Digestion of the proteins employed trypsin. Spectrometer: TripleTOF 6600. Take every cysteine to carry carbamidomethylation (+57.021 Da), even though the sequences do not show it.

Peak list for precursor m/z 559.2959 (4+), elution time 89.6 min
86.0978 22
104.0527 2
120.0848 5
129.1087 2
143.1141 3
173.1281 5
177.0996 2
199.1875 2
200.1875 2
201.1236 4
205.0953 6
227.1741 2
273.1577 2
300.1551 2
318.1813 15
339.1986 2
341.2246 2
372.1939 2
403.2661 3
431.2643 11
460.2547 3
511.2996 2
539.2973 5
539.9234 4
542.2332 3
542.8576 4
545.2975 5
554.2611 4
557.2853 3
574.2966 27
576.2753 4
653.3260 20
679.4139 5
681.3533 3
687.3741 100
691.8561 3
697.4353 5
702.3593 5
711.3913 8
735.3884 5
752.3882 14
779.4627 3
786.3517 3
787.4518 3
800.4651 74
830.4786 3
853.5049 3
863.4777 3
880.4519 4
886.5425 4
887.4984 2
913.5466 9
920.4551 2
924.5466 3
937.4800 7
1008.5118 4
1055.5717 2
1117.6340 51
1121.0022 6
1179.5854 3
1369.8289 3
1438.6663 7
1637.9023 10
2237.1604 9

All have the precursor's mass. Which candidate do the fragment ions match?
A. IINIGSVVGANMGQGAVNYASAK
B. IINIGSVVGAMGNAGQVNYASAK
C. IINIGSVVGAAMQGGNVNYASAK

Answer: B

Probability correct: 99%
Peak annotations:
ion	m/z
imm L/I	86.0978
imm M	104.0527
y2-NH3	201.1236
b2	227.1741
b3	341.2246
y6	653.3260
b7-H2O	679.4139
b7	697.4353
y7	752.3882
b8-NH3	779.4627
b9	853.5049
y8	880.4519
y9-NH3	920.4551
b10	924.5466
y9	937.4800
y10	1008.5118
b11	1055.5717
y12	1179.5854
y15	1438.6663